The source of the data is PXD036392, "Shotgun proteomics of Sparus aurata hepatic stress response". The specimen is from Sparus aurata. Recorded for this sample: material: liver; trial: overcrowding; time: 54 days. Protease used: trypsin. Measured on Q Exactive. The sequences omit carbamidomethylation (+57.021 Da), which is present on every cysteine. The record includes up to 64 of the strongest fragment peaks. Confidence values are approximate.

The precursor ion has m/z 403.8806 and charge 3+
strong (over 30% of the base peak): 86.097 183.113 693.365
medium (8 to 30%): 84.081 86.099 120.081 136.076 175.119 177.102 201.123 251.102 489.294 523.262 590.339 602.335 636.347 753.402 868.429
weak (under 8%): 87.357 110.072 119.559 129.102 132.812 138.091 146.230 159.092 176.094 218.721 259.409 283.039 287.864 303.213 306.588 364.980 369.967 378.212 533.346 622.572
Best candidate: EVLDYTWKR
How sure: 99%
Formula: C56H84N14O16 | Mass error: +0.8 ppm | Backbone bonds with an ion: 6 of 8 | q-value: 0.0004 | Protein match: Protein disulfide-isomerase (LOC115582785, A0A671XCS0)
What each peak is:
  84.08 immonium K-NH3
  86.10 immonium L/I
  136.08 immonium Y
  159.09 immonium W
  175.12 y1
  201.12 a2
  303.21 y2
  489.29 y3
  590.34 y4
  753.40 y5
  868.43 y6